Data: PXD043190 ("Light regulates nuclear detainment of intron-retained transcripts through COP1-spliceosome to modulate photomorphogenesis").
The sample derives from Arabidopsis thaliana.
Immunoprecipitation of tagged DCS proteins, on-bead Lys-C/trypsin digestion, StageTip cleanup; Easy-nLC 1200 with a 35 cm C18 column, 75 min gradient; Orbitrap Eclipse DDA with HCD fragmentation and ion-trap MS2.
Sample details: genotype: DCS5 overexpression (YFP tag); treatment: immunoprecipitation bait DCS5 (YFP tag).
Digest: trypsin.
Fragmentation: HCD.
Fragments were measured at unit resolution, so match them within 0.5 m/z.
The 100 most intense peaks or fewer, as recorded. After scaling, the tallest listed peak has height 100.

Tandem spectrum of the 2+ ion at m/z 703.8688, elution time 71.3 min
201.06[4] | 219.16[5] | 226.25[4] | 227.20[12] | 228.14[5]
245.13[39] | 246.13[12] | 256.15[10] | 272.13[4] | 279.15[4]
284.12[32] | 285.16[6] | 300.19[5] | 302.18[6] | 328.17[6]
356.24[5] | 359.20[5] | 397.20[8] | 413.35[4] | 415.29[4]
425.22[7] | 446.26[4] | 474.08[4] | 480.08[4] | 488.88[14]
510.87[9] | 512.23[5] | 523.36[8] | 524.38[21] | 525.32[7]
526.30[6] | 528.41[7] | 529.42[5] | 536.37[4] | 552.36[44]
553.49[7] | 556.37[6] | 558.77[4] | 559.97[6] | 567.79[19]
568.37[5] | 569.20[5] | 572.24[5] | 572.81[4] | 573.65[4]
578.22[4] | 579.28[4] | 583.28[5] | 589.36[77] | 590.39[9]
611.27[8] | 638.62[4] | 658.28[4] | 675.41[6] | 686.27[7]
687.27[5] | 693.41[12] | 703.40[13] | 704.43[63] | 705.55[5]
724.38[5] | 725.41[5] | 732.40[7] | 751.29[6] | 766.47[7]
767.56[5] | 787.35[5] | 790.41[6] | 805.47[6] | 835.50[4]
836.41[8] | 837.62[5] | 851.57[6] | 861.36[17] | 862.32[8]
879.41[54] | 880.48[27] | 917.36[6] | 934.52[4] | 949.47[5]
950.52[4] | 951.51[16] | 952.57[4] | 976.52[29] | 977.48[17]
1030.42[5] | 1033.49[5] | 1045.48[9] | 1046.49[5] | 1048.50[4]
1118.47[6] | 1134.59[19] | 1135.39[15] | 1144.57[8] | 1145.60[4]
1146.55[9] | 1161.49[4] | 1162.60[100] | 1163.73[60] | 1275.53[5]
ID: SVDLHPTEPWIL
Assignment confidence: 0.99
Elemental formula: C66H99N15O19
Calculated mass: 1405.7242 Da
Share of listed intensity explained: 47%
Cleavages seen: 6 of 11
Measured neutral mass: 1405.723 Da
Termini: one end was not made by the enzyme
Fragment assignments: y2 = 245.13; y4 = 528.41; b3 = 302.18; b4 = 415.29; b5 = 552.36; b8 = 879.41; b9 = 976.52; b9²⁺ = 488.88; b10 = 1162.60; y2-H2O = 227.20; y3-H2O = 413.35; b3-H2O = 284.12; b4-H2O = 397.20; b7-H2O = 732.40; b8-H2O = 861.36; b10-H2O = 1144.57; a5 = 524.38; a10 = 1134.59; b8-H2O+i = 862.32; b8+i = 880.48; b9+i = 977.48; b10-H2O+i = 1145.60; b10+i = 1163.73